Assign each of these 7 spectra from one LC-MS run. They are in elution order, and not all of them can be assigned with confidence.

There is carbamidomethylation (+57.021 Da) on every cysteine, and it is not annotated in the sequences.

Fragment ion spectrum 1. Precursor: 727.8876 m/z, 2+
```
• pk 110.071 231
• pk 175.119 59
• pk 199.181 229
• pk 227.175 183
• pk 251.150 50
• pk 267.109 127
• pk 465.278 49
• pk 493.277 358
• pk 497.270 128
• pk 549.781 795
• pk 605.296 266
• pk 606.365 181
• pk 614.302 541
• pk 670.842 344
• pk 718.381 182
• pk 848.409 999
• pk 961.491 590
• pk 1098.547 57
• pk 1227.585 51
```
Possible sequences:
#1 ILEHLSEEEKAR picked at isotope +1, 75%
#2 ILEHLTDEEKAR picked at isotope +1, 20%
Another sequence also explains some of the peaks.
Precursor neutral mass: 1453.761 Da (M+1 peak)
Ions assigned (best match):
- y1, 175.119
- y7, 848.409
- y8, 961.491
- y9, 1098.547
- y9²⁺, 549.781
- y10, 1227.585
- y10²⁺, 614.302
- y11²⁺, 670.842
- b2, 227.175
- b4, 493.277
- b5, 606.365
- y10-H2O²⁺, 605.296
- a2, 199.181
- a4, 465.278
- prec-H2O²⁺, 718.381
- int HL, 251.150
- int EH, 267.109
- imm. H, 110.071

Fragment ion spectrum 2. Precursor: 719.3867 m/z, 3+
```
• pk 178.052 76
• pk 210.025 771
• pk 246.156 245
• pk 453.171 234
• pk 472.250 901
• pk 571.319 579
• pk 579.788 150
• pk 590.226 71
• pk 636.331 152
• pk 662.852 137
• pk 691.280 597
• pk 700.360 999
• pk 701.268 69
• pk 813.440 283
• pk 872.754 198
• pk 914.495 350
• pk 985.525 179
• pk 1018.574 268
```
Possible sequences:
#1 SKLTLHAANSFATLEVPEAR picked at isotope +1, 85%
#2 SKLTLHAAN(+0.98)SFATLEVPEAR, 5%
A deamidated peptide is hard to tell from a heavier isotope of the unmodified one.
Matched intensity: 59%
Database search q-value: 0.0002
Precursor neutral mass: 2155.138 Da (M+1 peak)
Ions assigned (best match):
- y2, 246.156
- y4, 472.250
- y5, 571.319
- y6, 700.360
- y7, 813.440
- y8, 914.495
- y9, 985.525
- b13-H2O²⁺, 662.852

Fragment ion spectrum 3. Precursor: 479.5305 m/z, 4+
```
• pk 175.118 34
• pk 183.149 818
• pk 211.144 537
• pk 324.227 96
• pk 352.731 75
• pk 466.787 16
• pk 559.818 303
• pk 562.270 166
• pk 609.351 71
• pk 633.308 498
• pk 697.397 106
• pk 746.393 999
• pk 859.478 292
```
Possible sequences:
#1 ALRPSTAVGELDLFLRR picked at isotope +1, 90%
Matched intensity: 15%
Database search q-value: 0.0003
Precursor neutral mass: 1914.093 Da (M+1 peak)
Ions assigned:
- y1, 175.118
- y5²⁺, 352.731
- y7²⁺, 466.787
- y9²⁺, 559.818
- y10²⁺, 609.351
- b7, 697.397

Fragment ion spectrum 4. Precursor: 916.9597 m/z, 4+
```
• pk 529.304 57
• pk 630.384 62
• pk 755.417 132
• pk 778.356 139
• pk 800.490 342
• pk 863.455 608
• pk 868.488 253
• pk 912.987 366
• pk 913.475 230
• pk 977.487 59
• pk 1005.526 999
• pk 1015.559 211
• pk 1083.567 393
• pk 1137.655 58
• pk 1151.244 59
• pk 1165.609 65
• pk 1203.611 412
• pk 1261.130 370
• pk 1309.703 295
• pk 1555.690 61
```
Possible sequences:
#1 ITASRPLEFCCYGVGQVSESIGDSHIGILEQLK picked at isotope +1, 90%
Matched intensity: 77%
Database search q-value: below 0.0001
Precursor neutral mass: 3663.810 Da (M+1 peak)
Ions assigned:
- y5, 630.384
- y7, 800.490
- y10, 1137.655
- y12, 1309.703
- y14²⁺, 755.417
- y16²⁺, 863.455
- y17²⁺, 912.987
- y19²⁺, 1005.526
- y21²⁺, 1083.567
- b5, 529.304
- b8, 868.488
- b9, 1015.559
- b13, 1555.690
- b13²⁺, 778.356

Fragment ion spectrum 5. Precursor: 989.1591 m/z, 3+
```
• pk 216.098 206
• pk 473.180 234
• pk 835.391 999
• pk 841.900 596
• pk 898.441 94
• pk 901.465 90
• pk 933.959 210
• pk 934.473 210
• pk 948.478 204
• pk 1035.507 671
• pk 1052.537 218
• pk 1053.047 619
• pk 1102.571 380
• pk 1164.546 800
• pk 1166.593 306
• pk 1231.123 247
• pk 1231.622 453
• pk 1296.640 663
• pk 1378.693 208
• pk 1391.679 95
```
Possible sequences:
#1 SQLGAVQNRFDSTVANLQ(+0.98)SISENSTAAR, 85%
Matched intensity: 41%
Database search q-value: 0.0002
Precursor neutral mass: 2964.455 Da
Ions assigned:
- y8, 835.391
- y9, 948.478
- y10, 1035.507
- y11, 1164.546
- y13, 1391.679
- b2, 216.098
- b17²⁺, 901.465

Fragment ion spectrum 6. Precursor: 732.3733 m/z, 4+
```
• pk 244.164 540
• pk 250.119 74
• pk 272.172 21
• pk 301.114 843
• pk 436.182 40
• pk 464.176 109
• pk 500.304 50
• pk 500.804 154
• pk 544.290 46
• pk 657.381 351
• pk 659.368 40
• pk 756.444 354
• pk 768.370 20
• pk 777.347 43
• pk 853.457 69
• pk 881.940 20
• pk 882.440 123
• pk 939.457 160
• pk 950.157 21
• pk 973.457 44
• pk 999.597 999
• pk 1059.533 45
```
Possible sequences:
#1 ADFVVASIFVNPLQFGAN(+0.98)EDLDKYPR, 30%
#2 ADFVVASIFVNPLQ(+0.98)FGANEDLDKYPR, 15%
#3 ADFVVASIFVN(+0.98)PLQFGANEDLDKYPR, 5%
The doubt is over which residue is modified.
Precursor neutral mass: 2925.464 Da
Ions assigned (best match):
- y2, 272.172
- y15²⁺, 882.440
- y16²⁺, 939.457
- y13-H2O²⁺, 768.370

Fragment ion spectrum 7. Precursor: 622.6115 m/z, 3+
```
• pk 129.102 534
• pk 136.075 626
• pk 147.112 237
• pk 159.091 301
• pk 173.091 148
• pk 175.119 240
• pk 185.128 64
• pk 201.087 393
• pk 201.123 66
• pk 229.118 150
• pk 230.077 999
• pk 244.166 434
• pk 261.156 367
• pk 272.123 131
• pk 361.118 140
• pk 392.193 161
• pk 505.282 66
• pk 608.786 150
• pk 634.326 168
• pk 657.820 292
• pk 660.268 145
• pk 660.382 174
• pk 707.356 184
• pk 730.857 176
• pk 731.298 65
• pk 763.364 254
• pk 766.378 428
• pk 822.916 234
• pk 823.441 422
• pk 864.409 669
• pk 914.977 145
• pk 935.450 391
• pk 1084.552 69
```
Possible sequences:
#1 NN(+0.98)MVEAAAEATEELMNK, 50%
#2 N(+0.98)NMVEAAAEATEELMNK, 50%
The doubt is over which residue is modified.
Precursor neutral mass: 1864.813 Da
Ions assigned (best match):
- y1, 147.112
- y2, 261.156
- y3, 392.193
- y4, 505.282
- y5, 634.326
- y6, 763.364
- y7, 864.409
- y8, 935.450
- b2, 230.077
- b3, 361.118
- b6, 660.268
- b7, 731.298
- y1-H2O, 129.102
- int AT, 173.091
- int EA, 201.087
- int VE-CO, 201.123
- int VE, 229.118
- int EAA, 272.123

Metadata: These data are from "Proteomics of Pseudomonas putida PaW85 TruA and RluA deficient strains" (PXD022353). Sample origin: Pseudomonas putida KT2440. Sample conditions: strain: PaW85 (KT2440 isogenic); material: whole cells; genotype: wild type; medium: M9 glucose + casamino acids; time: mid-log phase. The protease used was trypsin. Instrument for these spectra: LTQ Orbitrap XL.